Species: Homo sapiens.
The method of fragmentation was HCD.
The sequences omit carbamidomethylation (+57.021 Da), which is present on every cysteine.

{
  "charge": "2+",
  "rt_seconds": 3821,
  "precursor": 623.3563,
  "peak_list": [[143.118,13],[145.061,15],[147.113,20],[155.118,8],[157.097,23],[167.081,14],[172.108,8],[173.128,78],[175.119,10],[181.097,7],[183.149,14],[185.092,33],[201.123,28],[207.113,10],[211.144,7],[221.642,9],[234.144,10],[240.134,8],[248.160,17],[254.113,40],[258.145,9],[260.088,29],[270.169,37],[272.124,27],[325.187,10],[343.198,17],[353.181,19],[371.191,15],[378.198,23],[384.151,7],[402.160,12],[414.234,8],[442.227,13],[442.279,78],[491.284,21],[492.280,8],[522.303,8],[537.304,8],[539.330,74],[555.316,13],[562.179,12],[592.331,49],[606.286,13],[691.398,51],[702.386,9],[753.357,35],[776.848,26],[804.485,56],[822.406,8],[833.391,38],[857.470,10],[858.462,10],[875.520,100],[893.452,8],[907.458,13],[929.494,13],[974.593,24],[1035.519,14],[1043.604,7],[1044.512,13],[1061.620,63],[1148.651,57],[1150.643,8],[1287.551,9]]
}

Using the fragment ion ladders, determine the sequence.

Taking the precursor at m/z 623.3563 with its charge of 2+, we get a neutral mass of 1244.698 Da.

From a start of water plus a proton (19.018), the y ions read from the C-terminal end:
y1 147.113: +128.095 = K
y2 234.144: +87.031 = S
y4 378.198: +144.054 = a gap that fits G + S (order open)
y5 491.284: +113.086 = L/I
y6 592.331: +101.047 = T
y7 691.398: +99.067 = V
y8 804.485: +113.087 = L/I
y9 875.520: +71.035 = A
y10 974.593: +99.073 = V
y11 1061.620: +87.027 = S
y12 1148.651: +87.031 = S
From the last y ion up to MH+: 97.05 = P

The b ladder begins at 1.007 (a proton) and is read from the N-terminus:
b2 185.092: +184.085 = a gap that fits P + S (order open)
b3 272.124: +87.032 = S
b4 371.191: +99.067 = V
b5 442.227: +71.036 = A
b6 555.316: +113.089 = L/I

These singly charged ions give only part of the sequence: PSSVALVTL[144.054 Da]SK. L = Leu or Ile.

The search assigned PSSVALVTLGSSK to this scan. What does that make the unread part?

GS weighs 144.053, for the gap of 144.054.
Total: 1244.698 Da calculated, 1244.698 Da from the precursor.

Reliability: very strong, 99%
What each peak is: int. GS (145.061), y1 (147.113), a2 (157.097), b2-H2O (167.081), int. VT-CO (173.128), b2 (185.092), int. VT (201.123), y2 (234.144), int. SVA-H2O (240.134), b3-H2O (254.113), int. SVA (258.145), b3 (272.124), a4 (343.198), b4-H2O (353.181), b4 (371.191), y4 (378.198), a5 (414.234), b5 (442.227), y5 (491.284), y11-H2O++ (522.303), b6-H2O (537.304), b6 (555.316), y6 (592.331), y7 (691.398), y8 (804.485), y9 (875.520), y10 (974.593), y11-H2O (1043.604), y11 (1061.620), y12 (1148.651)